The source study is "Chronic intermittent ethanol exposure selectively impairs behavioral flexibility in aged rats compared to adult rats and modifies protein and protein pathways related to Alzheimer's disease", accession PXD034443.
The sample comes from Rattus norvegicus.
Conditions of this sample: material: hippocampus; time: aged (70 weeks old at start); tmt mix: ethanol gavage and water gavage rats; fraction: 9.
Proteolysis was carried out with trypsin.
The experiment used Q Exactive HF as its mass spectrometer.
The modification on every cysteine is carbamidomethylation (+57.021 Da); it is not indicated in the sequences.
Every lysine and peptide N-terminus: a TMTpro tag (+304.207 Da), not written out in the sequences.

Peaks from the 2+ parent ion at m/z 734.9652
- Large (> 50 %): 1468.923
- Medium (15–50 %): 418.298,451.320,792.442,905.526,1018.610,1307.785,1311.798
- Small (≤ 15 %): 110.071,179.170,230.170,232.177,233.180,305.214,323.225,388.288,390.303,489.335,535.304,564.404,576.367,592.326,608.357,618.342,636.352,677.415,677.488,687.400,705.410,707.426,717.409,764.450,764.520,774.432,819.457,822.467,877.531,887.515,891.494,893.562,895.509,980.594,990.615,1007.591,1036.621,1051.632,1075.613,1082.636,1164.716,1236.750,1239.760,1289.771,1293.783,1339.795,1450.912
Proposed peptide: LASESLIK
Reliability: 0.99
Modified residues: only the fixed ones
Precursor error: +0.0 ppm
Matched intensity: 65%
Bond coverage: 7 of 7
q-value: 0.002
Order not shown by the fragments: none
Assignments:
ion	m/z
y1	451.320
y2	564.404
y3	677.488
y4	764.520
y5	893.562
y6	980.594
y7	1051.632
b1	418.298
b2	489.335
b3	576.367
b4	705.410
b5	792.442
b6	905.526
b7	1018.610
b4-18	687.400
b5-18	774.432
b6-18	887.515
a1	390.303
a4	677.415
a5	764.450
a6	877.531
a7	990.615
precursor	1468.923
intact tag	305.214